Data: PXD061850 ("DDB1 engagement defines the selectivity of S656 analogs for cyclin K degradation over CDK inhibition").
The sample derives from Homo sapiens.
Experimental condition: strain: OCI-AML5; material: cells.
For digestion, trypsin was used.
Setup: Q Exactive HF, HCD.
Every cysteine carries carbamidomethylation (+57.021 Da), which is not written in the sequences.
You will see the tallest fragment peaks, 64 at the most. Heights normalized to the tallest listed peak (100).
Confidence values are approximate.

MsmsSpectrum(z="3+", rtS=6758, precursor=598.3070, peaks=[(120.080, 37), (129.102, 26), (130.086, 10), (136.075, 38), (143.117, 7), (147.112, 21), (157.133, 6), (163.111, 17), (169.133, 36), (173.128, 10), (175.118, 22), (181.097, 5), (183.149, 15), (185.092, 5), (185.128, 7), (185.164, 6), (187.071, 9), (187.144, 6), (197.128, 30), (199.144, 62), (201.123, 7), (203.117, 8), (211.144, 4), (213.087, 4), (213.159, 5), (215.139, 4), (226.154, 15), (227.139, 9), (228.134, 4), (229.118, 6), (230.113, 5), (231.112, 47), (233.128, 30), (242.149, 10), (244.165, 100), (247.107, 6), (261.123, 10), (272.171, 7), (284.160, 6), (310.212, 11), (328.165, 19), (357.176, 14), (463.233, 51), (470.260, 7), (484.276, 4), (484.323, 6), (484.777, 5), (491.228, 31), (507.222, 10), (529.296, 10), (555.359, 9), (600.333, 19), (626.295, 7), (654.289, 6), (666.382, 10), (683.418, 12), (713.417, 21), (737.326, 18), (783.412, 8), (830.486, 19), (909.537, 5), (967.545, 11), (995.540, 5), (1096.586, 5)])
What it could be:
1. (+26)-FGPYYTEPVIAGLDPK (90%)
Mods: an acetaldehyde adduct on the N-terminus
Calculated mass: 1791.9083 Da
Error: -5.1 ppm
Explained intensity: 70%
Bonds covered: 10 of 15
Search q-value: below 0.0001
Peak annotations:
y1	147.112
y2	244.165
y5	529.296
y6	600.333
y7	713.417
y9	909.537
b2	231.112
b3	328.165
b4	491.228
b5	654.289
y1-H2O	129.102
y1-NH3	130.086
y2-H2O	226.154
y2-NH3	227.139
b6-H2O	737.326
a2	203.117
a4	463.233
a5	626.295
int IA-CO	157.133
int PV-CO	169.133
int DP-CO	185.092
int IA	185.128
int VI-CO	185.164
int PV	197.128
int LD-CO	201.123
int DP	213.087
int VI	213.159
int LD	229.118
int PY-CO	233.128
int IAG	242.149
int PY	261.123
int PVI	310.212
int AGLD	357.176
imm. F	120.080
imm. Y	136.075